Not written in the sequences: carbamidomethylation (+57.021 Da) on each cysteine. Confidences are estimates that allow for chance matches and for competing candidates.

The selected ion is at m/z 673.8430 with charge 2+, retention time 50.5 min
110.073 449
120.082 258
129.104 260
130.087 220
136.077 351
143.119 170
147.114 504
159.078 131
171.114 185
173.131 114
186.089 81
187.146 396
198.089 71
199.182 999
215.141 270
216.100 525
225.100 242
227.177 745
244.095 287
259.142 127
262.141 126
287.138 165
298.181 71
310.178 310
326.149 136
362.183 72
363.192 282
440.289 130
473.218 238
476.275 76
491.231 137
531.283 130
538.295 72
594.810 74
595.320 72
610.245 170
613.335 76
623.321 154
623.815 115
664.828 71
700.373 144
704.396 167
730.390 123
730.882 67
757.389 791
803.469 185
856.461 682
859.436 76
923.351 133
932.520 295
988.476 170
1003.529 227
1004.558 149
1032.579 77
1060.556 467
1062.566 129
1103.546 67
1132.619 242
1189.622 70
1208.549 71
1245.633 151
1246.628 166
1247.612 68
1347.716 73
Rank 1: TGGAGFVGSHLTDK (confident)
Modified residues: none; Formula: C58H91N17O20; Calculated monoisotopic mass: 1345.6626 Da; Precursor mass error: +6.5 ppm; Intensity explained: 56%; Cleavages seen: 13 of 13; From protein: UDP-glucuronic acid decarboxylase 1 (UXS1, Q8NBZ7); Protein positions: 94-107; Precursor neutral mass: 1345.671 Da; Residues the ladder does not order: none
Peak identities: y(1)+ at 147.11, y(2)+ at 262.14, y(3)+ at 363.19, y(4)+ at 476.28, y(5)+ at 613.34, y(6)+ at 700.37, y(7)+ at 757.39, y(8)+ at 856.46, y(9)+ at 1003.53, y(10)+ at 1060.56, y(12)++ at 594.81, y(13)+ at 1245.63, y(13)++ at 623.32, b(2)+ at 159.08, b(3)+ at 216.10, b(4)+ at 287.14, b(6)+ at 491.23, y(1)-H2O+ at 129.10, y(1)-NH3+ at 130.09, y(5)-H2O+ at 595.32, b(3)-H2O+ at 198.09, b(5)-H2O+ at 326.15, b(6)-H2O+ at 473.22, a(4)+ at 259.14, int. GGA at 186.09, int. LT-CO at 187.15, int. LT at 215.14, int. SH at 225.10, H immonium at 110.07, F immonium at 120.08, y(13)+ 13C at 1246.63

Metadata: The sample comes from Homo sapiens. Fragmentation: HCD.